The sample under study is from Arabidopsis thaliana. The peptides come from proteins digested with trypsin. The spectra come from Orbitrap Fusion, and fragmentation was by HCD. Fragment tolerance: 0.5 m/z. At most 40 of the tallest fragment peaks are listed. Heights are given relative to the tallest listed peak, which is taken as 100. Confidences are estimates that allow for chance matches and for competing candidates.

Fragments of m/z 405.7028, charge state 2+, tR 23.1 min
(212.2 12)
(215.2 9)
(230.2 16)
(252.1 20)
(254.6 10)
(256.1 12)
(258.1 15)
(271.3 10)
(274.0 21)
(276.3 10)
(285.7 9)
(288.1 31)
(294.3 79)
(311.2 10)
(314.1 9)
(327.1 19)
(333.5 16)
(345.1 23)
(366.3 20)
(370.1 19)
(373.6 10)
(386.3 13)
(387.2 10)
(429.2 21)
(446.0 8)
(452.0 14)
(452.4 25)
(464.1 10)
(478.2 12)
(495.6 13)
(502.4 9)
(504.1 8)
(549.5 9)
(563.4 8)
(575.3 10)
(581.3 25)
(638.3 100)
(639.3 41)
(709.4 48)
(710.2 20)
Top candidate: TAGESAFK (99%)
Formula: C35H55N9O13; Theoretical neutral mass: 809.3919 Da; Precursor mass error: -1.1 ppm; Backbone bonds with an ion: 5 of 7; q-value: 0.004; Termini: one end was not made by the enzyme; Order not shown by the fragments: S5-A6, F7-K8
Matched peaks:
638.3 → y6
294.3 → y2
709.4 → y7
639.3 → y6 iso1
452.4 → y4
581.3 → y5
230.2 → b3
212.2 → b3-H2O
276.3 → y2-H2O
563.4 → y5-H2O